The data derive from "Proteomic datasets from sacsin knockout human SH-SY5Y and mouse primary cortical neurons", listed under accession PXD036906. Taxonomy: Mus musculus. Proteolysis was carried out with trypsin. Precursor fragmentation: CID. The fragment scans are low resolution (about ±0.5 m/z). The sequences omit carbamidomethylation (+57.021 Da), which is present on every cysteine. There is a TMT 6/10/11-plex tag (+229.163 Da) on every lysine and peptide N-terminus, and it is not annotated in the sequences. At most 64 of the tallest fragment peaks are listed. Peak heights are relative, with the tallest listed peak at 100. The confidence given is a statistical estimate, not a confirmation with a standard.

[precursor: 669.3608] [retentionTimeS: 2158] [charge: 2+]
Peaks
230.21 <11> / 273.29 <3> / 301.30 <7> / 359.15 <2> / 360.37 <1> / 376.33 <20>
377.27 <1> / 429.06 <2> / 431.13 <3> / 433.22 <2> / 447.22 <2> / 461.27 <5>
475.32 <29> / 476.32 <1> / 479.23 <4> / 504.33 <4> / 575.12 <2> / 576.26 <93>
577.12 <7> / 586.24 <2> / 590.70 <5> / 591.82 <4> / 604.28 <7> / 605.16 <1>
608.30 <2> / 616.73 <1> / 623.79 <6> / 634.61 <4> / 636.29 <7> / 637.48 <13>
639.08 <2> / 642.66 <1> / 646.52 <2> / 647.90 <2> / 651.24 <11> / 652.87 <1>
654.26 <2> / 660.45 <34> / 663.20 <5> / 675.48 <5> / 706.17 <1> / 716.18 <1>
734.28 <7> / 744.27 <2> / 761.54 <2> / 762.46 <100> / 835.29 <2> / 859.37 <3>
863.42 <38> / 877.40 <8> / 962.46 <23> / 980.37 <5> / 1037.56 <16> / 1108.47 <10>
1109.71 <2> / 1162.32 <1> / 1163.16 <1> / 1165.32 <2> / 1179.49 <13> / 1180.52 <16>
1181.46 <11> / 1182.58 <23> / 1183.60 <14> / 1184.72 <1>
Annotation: 376.33 (y1) | 475.32 (y2) | 604.28 (y3) | 675.48 (y4) | 762.46 (y5) | 877.40 (y6) | 1037.56 (y7) | 301.30 (b1) | 461.27 (b2) | 576.26 (b3) | 663.20 (b4) | 734.28 (b5) | 863.42 (b6) | 962.46 (b7) | 273.29 (a1) | 433.22 (a2) | 660.45 (p-H2O++) | 377.27 (y1 iso1) | 476.32 (y2 iso1) | 577.12 (b3 iso1) | 605.16 (y3 iso1)
Sequence: ACDSAEVK [secure]
Chemical formula: C50[13C]8H98N12[15N]2O19S
Mass error: +0.6 ppm
Intensity explained: 67%
Backbone bonds with an ion: 7 of 7
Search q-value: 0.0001
Source protein: 3-hydroxy-3-methylglutaryl-coenzyme A reductase (Hmgcr, Q01237)
Residues: 598-605
Species: Mus musculus
Order not fixed by the main ion series: none